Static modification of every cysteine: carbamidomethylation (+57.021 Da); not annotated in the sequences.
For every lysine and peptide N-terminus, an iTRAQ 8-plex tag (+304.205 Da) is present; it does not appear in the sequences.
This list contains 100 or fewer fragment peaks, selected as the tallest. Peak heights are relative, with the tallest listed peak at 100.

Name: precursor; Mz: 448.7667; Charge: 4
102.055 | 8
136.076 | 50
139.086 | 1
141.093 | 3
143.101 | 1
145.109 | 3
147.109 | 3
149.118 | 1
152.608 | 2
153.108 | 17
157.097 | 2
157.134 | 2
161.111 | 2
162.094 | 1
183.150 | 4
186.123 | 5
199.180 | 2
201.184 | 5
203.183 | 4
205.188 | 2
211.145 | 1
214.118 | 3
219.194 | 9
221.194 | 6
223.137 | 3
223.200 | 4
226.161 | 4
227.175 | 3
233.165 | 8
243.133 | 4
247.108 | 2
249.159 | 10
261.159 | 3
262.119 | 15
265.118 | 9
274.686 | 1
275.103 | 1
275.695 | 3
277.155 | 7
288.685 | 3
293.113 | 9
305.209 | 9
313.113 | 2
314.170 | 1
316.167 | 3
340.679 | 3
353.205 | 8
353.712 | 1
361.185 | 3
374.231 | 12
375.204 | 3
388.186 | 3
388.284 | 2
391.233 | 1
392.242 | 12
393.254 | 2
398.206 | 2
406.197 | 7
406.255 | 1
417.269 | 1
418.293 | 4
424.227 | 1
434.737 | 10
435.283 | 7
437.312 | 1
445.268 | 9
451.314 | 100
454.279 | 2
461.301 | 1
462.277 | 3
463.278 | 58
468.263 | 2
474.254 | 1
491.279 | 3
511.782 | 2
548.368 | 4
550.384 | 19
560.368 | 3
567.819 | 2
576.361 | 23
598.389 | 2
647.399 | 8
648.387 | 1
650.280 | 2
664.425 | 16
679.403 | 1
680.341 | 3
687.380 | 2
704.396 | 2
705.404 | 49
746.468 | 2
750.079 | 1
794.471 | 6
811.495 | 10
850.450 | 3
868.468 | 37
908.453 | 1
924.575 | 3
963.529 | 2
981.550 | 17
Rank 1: SAIEYLFNVK
Conf.: confident, 99%
Not ruled out: nothing close
PTMs: only the fixed ones | Chemical formula: C70[13C]14H134N18[15N]2O22 | Calculated mass: 1791.0392 Da | Share of listed intensity explained: 75% | Backbone bonds with an ion: 9 of 9 | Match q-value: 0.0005 | Protein: Large ribosomal subunit protein uL23c (rpl23, A0T0I0) | Organism: Phaeodactylum tricornutum | Measured neutral mass: 1791.038 Da
Explained peaks:
451.314 y1
226.161 y1 2+
550.384 y2
275.695 y2 2+
664.425 y3
811.495 y4
924.575 y5
392.242 b1
463.278 b2
576.361 b3
705.404 b4
868.468 b5
981.550 b6
647.399 y3-NH3
794.471 y4-NH3
454.279 y5-NH3 2+
445.268 b2-H2O
850.450 b5-H2O
435.283 a2
548.368 a3
186.123 internal NV-CO
214.118 internal NV
233.165 internal LF-CO
243.133 internal IE
249.159 internal YL-CO
261.159 internal LF
262.119 internal FN
265.118 internal EY-CO
275.103 internal EY-H2O
277.155 internal YL
293.113 internal EY
314.170 internal AIE
361.185 internal FNV
388.186 internal IEY-H2O
406.197 internal IEY
102.055 imm(E)
136.076 imm(Y)
305.209 cleaved tag

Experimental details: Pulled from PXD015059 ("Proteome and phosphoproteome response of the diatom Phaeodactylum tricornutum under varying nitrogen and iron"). The sample material stems from Phaeodactylum tricornutum. The sample: material: cells. Digestion was done with trypsin. What were the spectra measured on? LTQ Orbitrap Velos.